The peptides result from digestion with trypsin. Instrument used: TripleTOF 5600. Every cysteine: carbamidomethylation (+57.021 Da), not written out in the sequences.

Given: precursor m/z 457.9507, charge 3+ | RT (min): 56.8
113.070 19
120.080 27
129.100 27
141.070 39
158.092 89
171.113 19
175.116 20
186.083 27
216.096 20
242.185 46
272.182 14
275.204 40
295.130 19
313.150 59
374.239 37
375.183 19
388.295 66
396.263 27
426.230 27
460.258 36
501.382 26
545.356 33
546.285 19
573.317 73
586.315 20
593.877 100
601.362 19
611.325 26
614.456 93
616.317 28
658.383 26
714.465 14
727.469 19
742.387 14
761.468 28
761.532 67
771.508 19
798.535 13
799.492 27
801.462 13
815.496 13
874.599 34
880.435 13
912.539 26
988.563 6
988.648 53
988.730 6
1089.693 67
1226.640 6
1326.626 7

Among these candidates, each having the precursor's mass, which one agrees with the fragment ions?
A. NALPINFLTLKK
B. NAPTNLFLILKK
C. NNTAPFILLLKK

It's B: NAPTNLFLILKK.

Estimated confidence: secure
Peak identities: {"275.204": "y2", "388.295": "y3", "501.382": "y4", "614.456": "y5", "761.532": "y6", "874.599": "y7", "988.648": "y8", "1089.693": "y9", "545.356": "y9++", "593.877": "y10++", "186.083": "b2", "611.325": "b6", "129.100": "y1-H2O", "158.092": "a2", "216.096": "internal-TN", "242.185": "internal-LK", "313.150": "internal-PTN", "374.239": "internal-LFL", "426.230": "internal-PTNL", "120.080": "immonium F"}